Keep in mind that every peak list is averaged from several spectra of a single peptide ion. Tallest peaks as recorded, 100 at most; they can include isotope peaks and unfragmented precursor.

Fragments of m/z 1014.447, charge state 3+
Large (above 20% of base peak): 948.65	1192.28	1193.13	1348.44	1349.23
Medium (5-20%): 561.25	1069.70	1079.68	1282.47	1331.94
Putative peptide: TFNSELNYTLMDSSLNHSS(+79.97)ILDNSMK (less likely); TFNSELNYTLMDSSLNHSSILDNS(+79.97)MK (less likely); TFNSELNYTLMDSSLNHS(+79.97)SILDNSMK (less likely); TFNSELNYTLMDSS(+79.97)LNHSSILDNSMK (less likely)
Assignments (first sequence):
b5-H2O	561.25
y19-H3PO4^2+	1069.70
b22^2+	1282.47
y23-NH3^2+	1331.94
y24-H3PO4^2+	1348.44

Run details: Species of origin: Plasmodium falciparum. Note that fragmentation was by CID. Fragment masses are of low resolution, good to about 0.5 m/z.